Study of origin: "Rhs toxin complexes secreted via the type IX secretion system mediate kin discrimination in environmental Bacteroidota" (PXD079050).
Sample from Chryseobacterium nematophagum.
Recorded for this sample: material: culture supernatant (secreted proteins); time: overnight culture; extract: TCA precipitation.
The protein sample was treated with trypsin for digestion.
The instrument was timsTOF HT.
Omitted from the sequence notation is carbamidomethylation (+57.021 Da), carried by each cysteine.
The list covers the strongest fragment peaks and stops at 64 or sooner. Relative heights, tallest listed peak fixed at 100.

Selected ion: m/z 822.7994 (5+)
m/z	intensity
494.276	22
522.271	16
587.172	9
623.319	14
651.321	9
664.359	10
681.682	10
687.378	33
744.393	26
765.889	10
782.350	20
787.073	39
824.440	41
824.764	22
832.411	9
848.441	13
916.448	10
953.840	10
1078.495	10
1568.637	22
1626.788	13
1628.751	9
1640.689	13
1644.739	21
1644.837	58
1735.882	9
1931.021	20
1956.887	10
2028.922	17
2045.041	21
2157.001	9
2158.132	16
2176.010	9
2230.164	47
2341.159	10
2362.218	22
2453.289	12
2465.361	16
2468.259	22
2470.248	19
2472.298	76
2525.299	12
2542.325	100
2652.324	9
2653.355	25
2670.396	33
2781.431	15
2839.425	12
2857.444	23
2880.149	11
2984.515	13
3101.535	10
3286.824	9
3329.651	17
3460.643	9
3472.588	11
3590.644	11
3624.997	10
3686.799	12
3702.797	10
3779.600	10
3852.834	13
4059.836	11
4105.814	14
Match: GFGFIEMNDDEGQQAIEALNGREFNGKELNVSEAKPR
Match confidence: 90%
PTMs: none
Theoretical neutral mass: 4108.9549 Da
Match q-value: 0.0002
From protein: RNA-binding protein (D1631_10345, A0A3M7TI25)
Neutral mass: 4108.961 Da
Stretches of unproven order: G1-I5, N8-D10, E11-Q13, I16-A18, G21-N25, G26-V31, S32-R37
Matched peaks:
494.276	22	a_5+
522.271	16	b_5+
587.172	9	?
623.319	14	a_6+
651.321	9	b_6+
664.359	10	y_12++
681.682	10	?
687.378	33	y_6+
744.393	26	?
765.889	10	?
782.350	20	b_7+
787.073	39	?
824.440	41	y_22+++
824.764	22	?
832.411	9	?
848.441	13	?
916.448	10	?
953.840	10	?
1078.495	10	?
1568.637	22	b_14+
1626.788	13	?
1628.751	9	?
1640.689	13	?
1644.739	21	?
1644.837	58	?
1735.882	9	?
1931.021	20	y_17+
1956.887	10	?
2028.922	17	?
2045.041	21	y_18+
2157.001	9	?
2158.132	16	y_19+
2176.010	9	?
2230.164	47	?
2341.159	10	y_21-NH3+
2362.218	22	?
2453.289	12	y_22-H2O+
2465.361	16	?
2468.259	22	?
2470.248	19	?
2472.298	76	?
2525.299	12	y_23-NH3+
2542.325	100	y_23+
2652.324	9	?
2653.355	25	y_24-NH3+
2670.396	33	y_24+
2781.431	15	y_25-NH3+
2839.425	12	?
2857.444	23	?
2880.149	11	?
2984.515	13	y_27+
3101.535	10	?
3286.824	9	?
3329.651	17	?
3460.643	9	?
3472.588	11	?
3590.644	11	?
3624.997	10	?
3686.799	12	?
3702.797	10	?
3779.600	10	?
3852.834	13	?
4059.836	11	?
4105.814	14	?